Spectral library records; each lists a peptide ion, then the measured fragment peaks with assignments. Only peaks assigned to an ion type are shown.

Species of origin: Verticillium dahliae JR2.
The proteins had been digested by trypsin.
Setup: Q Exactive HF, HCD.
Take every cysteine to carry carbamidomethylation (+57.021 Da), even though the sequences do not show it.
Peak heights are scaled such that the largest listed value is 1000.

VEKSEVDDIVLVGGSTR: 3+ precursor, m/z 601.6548
m/z 1114.562; ab 151; annotation b10
m/z 1015.495; ab 228; annotation b9
m/z 902.407; ab 233; annotation b8
m/z 787.382; ab 77; annotation b7
m/z 689.392; ab 419; annotation y7
m/z 672.357; ab 32; annotation b6
m/z 576.310; ab 572; annotation y6
m/z 573.286; ab 33; annotation b5
m/z 508.252; ab 19; annotation b9²⁺
m/z 499.742; ab 15; annotation b9-NH3²⁺
m/z 477.243; ab 1000; annotation y5
m/z 460.216; ab 73; annotation y5-NH3
m/z 459.229; ab 16; annotation y5-H2O
m/z 451.709; ab 84; annotation b8²⁺
m/z 443.212; ab 18; annotation int(VDDI)
m/z 420.221; ab 206; annotation y4
m/z 363.199; ab 16; annotation y3
m/z 357.214; ab 13; annotation b3
m/z 288.661; ab 16; annotation y6²⁺
m/z 259.139; ab 22; annotation y2-NH3
m/z 229.119; ab 60; annotation b2
m/z 213.160; ab 105; annotation int(IV)
m/z 201.124; ab 55; annotation a2
m/z 185.164; ab 149; annotation int(IV-CO)
m/z 175.119; ab 79; annotation y1
m/z 158.092; ab 16; annotation y1-NH3
Confidence: very high

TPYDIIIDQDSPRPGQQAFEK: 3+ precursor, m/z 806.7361
m/z 1715.836; ab 83; annotation y15
m/z 1602.749; ab 175; annotation y14
m/z 1487.718; ab 58; annotation y13
m/z 1359.656; ab 68; annotation y12
m/z 1244.636; ab 182; annotation y11
m/z 1227.614; ab 22; annotation y11-NH3
m/z 1157.606; ab 109; annotation y10
m/z 1140.590; ab 52; annotation y10-NH3
m/z 1110.554; ab 435; annotation y19²⁺
m/z 1102.038; ab 39; annotation y19-NH3²⁺
m/z 1029.018; ab 522; annotation y18²⁺
m/z 1021.017; ab 44; annotation y18-NH3²⁺ iso1
m/z 1020.512; ab 25; annotation y18-NH3²⁺
m/z 971.507; ab 361; annotation y17²⁺
m/z 931.472; ab 21; annotation b8
m/z 914.964; ab 1000; annotation y16²⁺
m/z 904.455; ab 169; annotation y8
m/z 858.422; ab 921; annotation y15²⁺
m/z 849.410; ab 57; annotation y15-H2O²⁺
m/z 816.451; ab 46; annotation b7
m/z 801.879; ab 519; annotation y14²⁺
m/z 800.726; ab 41; annotation precursor-H2O³⁺
m/z 793.363; ab 25; annotation y14-NH3²⁺
m/z 773.055; ab 154; annotation y20³⁺
m/z 744.366; ab 339; annotation y13²⁺
m/z 735.854; ab 139; annotation y13-NH3²⁺
m/z 703.365; ab 164; annotation b6
m/z 685.355; ab 68; annotation b6-H2O
m/z 680.334; ab 24; annotation y12²⁺
m/z 675.374; ab 47; annotation a6
m/z 622.824; ab 412; annotation y11²⁺
m/z 622.318; ab 50; annotation y5
m/z 602.319; ab 117; annotation int(PYDII)
m/z 590.281; ab 320; annotation b5
m/z 579.304; ab 53; annotation y10²⁺
m/z 572.270; ab 120; annotation b5-H2O
m/z 562.287; ab 204; annotation a5
m/z 505.266; ab 119; annotation int(YDII)
m/z 494.261; ab 96; annotation y4
m/z 489.235; ab 272; annotation int(PYDI)
m/z 482.239; ab 22; annotation int(PGQQA)
m/z 477.199; ab 660; annotation b4
m/z 472.205; ab 49; annotation int(IDQD)
m/z 459.186; ab 62; annotation b4-H2O
m/z 455.286; ab 41; annotation int(DIII)
m/z 423.224; ab 185; annotation y3
m/z 392.182; ab 216; annotation int(YDI)
m/z 376.150; ab 721; annotation int(PYD)
m/z 362.171; ab 181; annotation b3
m/z 359.118; ab 64; annotation int(DQD)
m/z 344.160; ab 98; annotation b3-H2O
m/z 342.202; ab 174; annotation int(DII)
m/z 279.098; ab 200; annotation int(YD)
m/z 276.155; ab 179; annotation y2
m/z 261.123; ab 169; annotation int(PY)
m/z 258.145; ab 192; annotation y2-H2O
m/z 251.102; ab 45; annotation int(YD-CO)
m/z 244.093; ab 51; annotation int(DQ)
m/z 233.128; ab 316; annotation int(PY-CO)
m/z 229.119; ab 123; annotation int(DI)
m/z 227.175; ab 90; annotation int(II)
m/z 201.124; ab 100; annotation int(DI-CO)
m/z 199.180; ab 126; annotation int(II-CO)
m/z 199.108; ab 360; annotation b2
m/z 171.113; ab 479; annotation a2
Confidence: very high